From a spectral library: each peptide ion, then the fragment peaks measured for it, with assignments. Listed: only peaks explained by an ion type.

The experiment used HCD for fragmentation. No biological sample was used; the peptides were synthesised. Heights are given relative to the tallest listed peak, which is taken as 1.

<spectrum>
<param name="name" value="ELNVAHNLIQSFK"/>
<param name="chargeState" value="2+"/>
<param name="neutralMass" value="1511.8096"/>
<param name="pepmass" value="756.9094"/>
<m_z>110.071 120.080 129.101 130.086 147.112 215.138 225.123 228.134 243.133 277.153 294.180 339.165 357.176 381.210 428.250 438.235 456.241 491.262 492.246 493.770 509.269 527.274 529.292 578.822 601.311 622.357 635.850 664.338 692.390 735.436 747.906 760.378 778.384 849.483 873.457 891.466 986.538 1004.558 1057.574 1132.606 1156.636 1201.633 1270.676</m_z>
<h>0.204 0.317 0.253 0.189 0.329 0.472 0.304 0.127 0.248 0.103 0.277 0.575 0.609 0.360 0.119 0.115 0.163 0.143 0.302 0.329 0.255 0.103 0.159 0.107 0.110 0.244 0.339 0.095 0.107 0.097 0.650 0.139 0.232 0.487 0.148 0.284 0.982 0.160 1.000 0.148 0.177 0.107 0.182</h>
<ion>"immonium H" "immonium F" "y(1)-H2O" "y(1)-NH3" "y(1)" "a(2)" "b(2)-H2O" "int LN" "b(2)" "y(2)-NH3" "y(2)" "b(3)-H2O" "b(3)" "y(3)" "a(4)" "b(4)-H2O" "b(4)" "y(4)-H2O" "y(4)-NH3" "y(8)(2+)" "y(4)" "b(5)" "y(9)(2+)" "y(10)(2+)" "b(11)-H2O(2+)" "y(5)" "y(11)(2+)" "b(6)" "y(12)(2+)" "y(6)" "prec-H2O(2+)" "b(7)-H2O" "b(7)" "y(7)" "b(8)-H2O" "b(8)" "y(8)" "b(9)" "y(9)" "b(10)" "y(10)" "b(11)-H2O" "y(11)"</ion>
</spectrum>
Match confidence: almost certain

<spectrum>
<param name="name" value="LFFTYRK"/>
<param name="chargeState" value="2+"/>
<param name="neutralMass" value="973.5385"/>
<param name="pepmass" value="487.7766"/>
<m_z>120.081 129.102 147.113 221.129 233.165 249.123 261.160 267.149 286.189 295.144 303.214 348.696 357.700 421.218 422.230 431.234 449.252 466.277 478.769 549.316 550.298 567.325 696.383 697.371 714.393 843.456 844.439 861.462</m_z>
<h>0.412 0.021 0.015 0.016 0.667 0.017 0.199 0.058 0.012 0.018 0.015 0.017 0.121 0.010 0.035 0.149 0.012 0.091 0.012 0.014 0.020 0.338 0.053 0.060 1.000 0.011 0.016 0.258</h>
<ion>"immonium F" "y(1)-H2O" "y(1)" "int FT-CO" "a(2)" "int FT" "b(2)" "int FF-CO" "y(2)-NH3" "int FF" "y(2)" "y(5)-H2O(2+)" "y(5)(2+)" "int TYR" "y(6)-H2O(2+)" "y(6)(2+)" "y(3)-NH3" "y(3)" "prec-H2O(2+)" "y(4)-H2O" "y(4)-NH3" "y(4)" "y(5)-H2O" "y(5)-NH3" "y(5)" "y(6)-H2O" "y(6)-NH3" "y(6)"</ion>
</spectrum>
Match confidence: almost certain

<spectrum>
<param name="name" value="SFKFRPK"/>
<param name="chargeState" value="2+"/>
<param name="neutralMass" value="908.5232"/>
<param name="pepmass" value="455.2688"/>
<m_z>112.086 120.081 129.102 130.086 147.112 207.113 226.154 227.139 244.164 276.172 304.174 329.705 338.221 400.267 432.269 510.270 530.304 547.334 658.402 675.429 822.492</m_z>
<h>0.085 0.284 1.000 0.172 0.123 0.742 0.067 0.050 0.049 0.046 0.070 0.090 0.091 0.083 0.089 0.056 0.090 0.792 0.072 0.476 0.036</h>
<ion>"immonium R-NH3" "immonium F" "y(1)-H2O" "y(1)-NH3" "y(1)" "a(2)" "y(2)-H2O" "y(2)-NH3" "y(2)" "int FK" "int FR" "y(5)-NH3(2+)" "y(5)(2+)" "y(3)" "int KFR" "b(4)" "y(4)-NH3" "y(4)" "y(5)-NH3" "y(5)" "y(6)"</ion>
</spectrum>
Match confidence: almost certain